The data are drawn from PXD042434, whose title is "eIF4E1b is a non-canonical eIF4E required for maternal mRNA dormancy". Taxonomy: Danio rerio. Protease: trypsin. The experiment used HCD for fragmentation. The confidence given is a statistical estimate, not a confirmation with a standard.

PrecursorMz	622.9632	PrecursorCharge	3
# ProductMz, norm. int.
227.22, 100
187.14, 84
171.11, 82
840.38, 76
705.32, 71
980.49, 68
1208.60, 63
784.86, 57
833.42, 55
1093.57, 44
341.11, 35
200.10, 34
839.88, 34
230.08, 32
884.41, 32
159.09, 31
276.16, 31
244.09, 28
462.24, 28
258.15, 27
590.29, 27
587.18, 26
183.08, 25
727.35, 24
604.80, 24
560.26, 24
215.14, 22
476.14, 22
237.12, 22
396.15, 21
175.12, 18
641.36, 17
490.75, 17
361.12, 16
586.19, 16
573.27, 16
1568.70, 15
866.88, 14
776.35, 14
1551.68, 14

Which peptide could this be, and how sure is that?
VAQDNMDLFKDQWEK, 0.99

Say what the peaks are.
m/z 159.09: imm. W
m/z 171.11: b2+
m/z 200.10: internal-AQ
m/z 230.08: internal-DN
m/z 244.09: internal-QD
m/z 258.15: y2-H2O+
m/z 276.16: y2+
m/z 361.12: internal-DNM
m/z 462.24: y3+
m/z 476.14: internal-DNMD
m/z 490.75: y7++
m/z 573.27: y4-NH3+
m/z 590.29: y4+
m/z 604.80: y9++
m/z 705.32: y5+
m/z 727.35: y11++
m/z 776.35: y12-NH3++
m/z 784.86: y12++
m/z 833.42: y6+
m/z 839.88: y13-H2O++
m/z 840.38: y13-NH3++
m/z 884.41: y14++
m/z 980.49: y7+
m/z 1093.57: y8+
m/z 1208.60: y9+
m/z 1551.68: y12-NH3+
m/z 1568.70: y12+

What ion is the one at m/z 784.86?
The signal at m/z 784.86 is annotated y12++: the last 12 residues (DNMDLFKDQWEK), charge 2+.